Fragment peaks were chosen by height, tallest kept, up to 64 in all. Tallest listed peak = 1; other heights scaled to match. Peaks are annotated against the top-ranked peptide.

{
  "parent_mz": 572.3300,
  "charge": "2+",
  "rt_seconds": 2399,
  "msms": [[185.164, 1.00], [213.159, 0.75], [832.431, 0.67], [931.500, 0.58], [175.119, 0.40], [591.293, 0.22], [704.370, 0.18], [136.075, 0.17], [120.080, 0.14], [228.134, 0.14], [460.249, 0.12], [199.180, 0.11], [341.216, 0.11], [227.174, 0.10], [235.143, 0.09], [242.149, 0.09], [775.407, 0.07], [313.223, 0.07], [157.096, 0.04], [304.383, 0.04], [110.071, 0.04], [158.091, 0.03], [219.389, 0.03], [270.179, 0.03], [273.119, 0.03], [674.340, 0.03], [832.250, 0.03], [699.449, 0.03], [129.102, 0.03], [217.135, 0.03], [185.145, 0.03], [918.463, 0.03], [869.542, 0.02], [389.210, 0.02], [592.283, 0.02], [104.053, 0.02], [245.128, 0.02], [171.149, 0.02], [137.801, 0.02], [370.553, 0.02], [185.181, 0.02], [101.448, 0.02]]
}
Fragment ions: {"y1": 175.119, "y3": 389.210, "y4": 460.249, "y5": 591.293, "y6": 704.370, "y7": 775.407, "y8": 832.431, "y9": 931.500, "b2": 213.159, "y1-NH3": 158.091, "y2-NH3": 273.119, "a2": 185.164, "internal VG-CO": 129.102, "internal VG": 157.096, "internal VGA": 228.134, "internal GAL": 242.149, "internal LVG": 270.179, "internal LVGA": 341.216, "imm. M": 104.053}
Putative peptide: VLVGALMAVDR
Estimated confidence: almost certain
Also possible: none close
Chemical formula: C50H90N14O14S; Matched intensity: 80%; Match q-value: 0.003; From protein: Sm protein B (PCOR1329_LOCUS43777, A0ABN9TZ84); Protein positions: 28-38; Measured neutral mass: 1142.645 Da; Residues the ladder does not order: V1-L2, V9-D10

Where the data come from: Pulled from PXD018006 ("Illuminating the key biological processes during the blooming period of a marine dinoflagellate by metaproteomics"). Sample species: Prorocentrum donghaiense. Sample conditions: material: cells (field phytoplankton); setting: coastal sea, dinoflagellate bloom area; extract: tryptic peptides, high-pH reversed-phase fraction. Proteolysis: trypsin. MS2 spectra: HCD, acquired on Q Exactive HF.